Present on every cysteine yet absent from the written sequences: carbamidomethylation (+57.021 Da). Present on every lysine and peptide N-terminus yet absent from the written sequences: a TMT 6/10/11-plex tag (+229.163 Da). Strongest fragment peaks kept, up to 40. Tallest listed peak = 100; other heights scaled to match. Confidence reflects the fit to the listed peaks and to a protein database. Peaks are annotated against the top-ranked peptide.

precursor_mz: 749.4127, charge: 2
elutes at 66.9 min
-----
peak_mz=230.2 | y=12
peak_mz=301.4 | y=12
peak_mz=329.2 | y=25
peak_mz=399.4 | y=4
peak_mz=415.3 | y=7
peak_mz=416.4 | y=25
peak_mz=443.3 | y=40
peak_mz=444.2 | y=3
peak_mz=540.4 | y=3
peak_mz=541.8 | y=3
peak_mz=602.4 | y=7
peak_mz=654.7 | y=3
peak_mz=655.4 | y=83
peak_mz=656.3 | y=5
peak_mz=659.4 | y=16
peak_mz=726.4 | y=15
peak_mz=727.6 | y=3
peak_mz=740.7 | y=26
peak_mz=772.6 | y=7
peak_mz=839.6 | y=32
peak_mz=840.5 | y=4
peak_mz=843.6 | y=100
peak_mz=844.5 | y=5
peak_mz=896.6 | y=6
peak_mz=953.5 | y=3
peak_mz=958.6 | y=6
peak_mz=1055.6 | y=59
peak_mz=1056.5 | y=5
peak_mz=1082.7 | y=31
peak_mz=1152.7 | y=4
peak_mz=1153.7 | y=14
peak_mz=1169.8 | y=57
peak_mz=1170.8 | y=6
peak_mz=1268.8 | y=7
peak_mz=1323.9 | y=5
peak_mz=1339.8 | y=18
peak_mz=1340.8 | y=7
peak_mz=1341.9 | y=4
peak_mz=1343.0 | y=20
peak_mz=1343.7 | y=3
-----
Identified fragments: 301.4 a1; 329.2 b1; 399.4 y4-NH3; 415.3 a2; 416.4 y4; 443.3 b2; 444.2 b2 iso1; 540.4 b3; 602.4 y6; 655.4 b4; 656.3 b4 iso1; 659.4 y7; 726.4 b5; 727.6 b5 iso1; 740.7 precursor-H2O^2; 772.6 y8; 839.6 b6; 840.5 b6 iso1; 843.6 y9; 844.5 y9 iso1; 896.6 b7; 953.5 b8; 958.6 y10; 1055.6 y11; 1056.5 y11 iso1; 1082.7 b9; 1152.7 y12-NH3; 1153.7 b10; 1169.8 y12; 1170.8 y12 iso1; 1323.9 b12
Putative peptide: VNPDAIGGEALGR [0.99]
Chemical formula: C61[13C]4H109N18[15N]O21
Monoisotopic mass: 1496.8150 Da
Explained intensity: 89%
Source protein: Beta-globin (Hbbt2, D0U293)
Residues: 19-31
Organism: Mus musculus

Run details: Sample origin: Mus musculus. Conditions of this sample: strain: Diversity Outbred; material: heart; mixed in run: 10 mice of ages 6, 12 and 18 months, both sexes. The peptides come from proteins digested with trypsin. The instrument was Orbitrap Fusion, and the fragmentation method was CID. Expect fragment mass errors of up to 0.5 m/z.